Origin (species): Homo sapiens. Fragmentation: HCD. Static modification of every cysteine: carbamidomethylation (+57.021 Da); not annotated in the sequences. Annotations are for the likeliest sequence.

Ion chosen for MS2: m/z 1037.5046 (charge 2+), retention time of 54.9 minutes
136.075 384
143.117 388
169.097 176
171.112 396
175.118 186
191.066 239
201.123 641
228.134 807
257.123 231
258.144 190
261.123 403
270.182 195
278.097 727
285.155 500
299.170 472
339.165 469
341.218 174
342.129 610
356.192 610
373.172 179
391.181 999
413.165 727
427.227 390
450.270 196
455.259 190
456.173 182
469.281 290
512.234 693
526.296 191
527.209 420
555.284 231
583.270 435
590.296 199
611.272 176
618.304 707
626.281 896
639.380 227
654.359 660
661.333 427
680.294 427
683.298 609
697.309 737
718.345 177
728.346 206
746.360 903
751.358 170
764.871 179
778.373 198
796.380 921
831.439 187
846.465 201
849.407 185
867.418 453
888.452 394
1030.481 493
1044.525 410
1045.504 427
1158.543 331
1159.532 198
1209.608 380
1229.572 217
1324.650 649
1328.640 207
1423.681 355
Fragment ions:
ion	m/z
y2	191.066
y3	278.097
y4	391.181
y7	618.304
y8	746.360
y12	1044.525
b2	171.112
b3	285.155
b6	626.281
b7	697.309
b8	796.380
b9	867.418
b10	1030.481
b12	1158.543
b13	1229.572
b14	1328.640
y4-H2O	373.172
y8-H2O	728.346
b7-NH3	680.294
b8-H2O	778.373
b9-H2O	849.407
a2	143.117
internal LS	201.123
internal IN	228.134
internal QAG	257.123
internal LSG	258.144
internal GVL	270.182
internal AVQ	299.170
internal AGVL	341.218
internal PDE	342.129
internal VQAG	356.192
internal PDEA	413.165
internal NPDE	456.173
internal PDEAV	512.234
internal PDEAVA	583.270
Y immonium	136.075
Best match: GINPDEAVAYGAAVQAGVLSGD (99%)
Molecular formula: C89H140N24O33 | Calculated monoisotopic mass: 2073.0015 Da | Protein match: Endoplasmic reticulum chaperone BiP (HSPA5, P11021) | Species: Homo sapiens | Observed mass: 2072.995 Da